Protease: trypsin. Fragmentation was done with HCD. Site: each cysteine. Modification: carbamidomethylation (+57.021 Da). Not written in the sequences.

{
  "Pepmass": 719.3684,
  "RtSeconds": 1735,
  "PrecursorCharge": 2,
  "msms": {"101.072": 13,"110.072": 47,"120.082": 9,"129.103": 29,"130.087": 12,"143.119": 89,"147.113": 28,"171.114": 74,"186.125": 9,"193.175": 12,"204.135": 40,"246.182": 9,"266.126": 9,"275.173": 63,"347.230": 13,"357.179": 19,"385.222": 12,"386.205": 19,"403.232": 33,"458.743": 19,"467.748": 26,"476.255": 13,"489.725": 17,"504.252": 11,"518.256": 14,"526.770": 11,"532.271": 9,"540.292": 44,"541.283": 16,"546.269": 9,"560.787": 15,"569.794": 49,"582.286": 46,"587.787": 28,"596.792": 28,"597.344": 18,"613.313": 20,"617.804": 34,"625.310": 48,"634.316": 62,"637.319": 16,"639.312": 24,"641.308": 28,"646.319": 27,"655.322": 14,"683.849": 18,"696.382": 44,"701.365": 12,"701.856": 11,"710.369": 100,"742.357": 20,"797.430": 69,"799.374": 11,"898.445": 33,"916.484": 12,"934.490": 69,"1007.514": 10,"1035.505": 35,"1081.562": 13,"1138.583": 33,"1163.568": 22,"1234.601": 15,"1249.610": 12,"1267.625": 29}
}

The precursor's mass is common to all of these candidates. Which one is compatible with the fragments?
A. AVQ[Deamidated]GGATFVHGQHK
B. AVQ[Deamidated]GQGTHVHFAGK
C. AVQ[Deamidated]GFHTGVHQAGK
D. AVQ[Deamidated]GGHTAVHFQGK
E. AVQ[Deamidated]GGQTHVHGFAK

C
Matched b and y ions by option: 11 for A, 17 for B, 30 for C, 14 for D and 11 for E.

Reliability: 0.99
Fragment matches: 147.113 [y1], 204.135 [y2], 275.173 [y3], 403.232 [y4], 540.292 [y5], 696.382 [y7], 797.430 [y8], 934.490 [y9], 467.748 [y9^2], 1081.562 [y10], 541.283 [y10^2], 1138.583 [y11], 569.794 [y11^2], 1267.625 [y12], 634.316 [y12^2], 683.849 [y13^2], 171.114 [b2], 357.179 [b4], 504.252 [b5], 641.308 [b6], 742.357 [b7], 799.374 [b8], 898.445 [b9], 1035.505 [b10], 518.256 [b10^2], 1163.568 [b11], 582.286 [b11^2], 1234.601 [b12], 617.804 [b12^2], 646.319 [b13^2], 129.103 [y1-H2O], 130.087 [y1-NH3], 186.125 [y2-H2O], 385.222 [y4-H2O], 386.205 [y4-NH3], 916.484 [y9-H2O], 458.743 [y9-H2O^2], 560.787 [y11-H2O^2], 1249.610 [y12-H2O], 625.310 [y12-H2O^2], 143.119 [a2], 476.255 [a5], 613.313 [a6], 1007.514 [a10], 710.369 [precursor-H2O^2], 266.126 [internal HQ], 101.072 [Q immonium], 110.072 [H immonium], 120.082 [F immonium]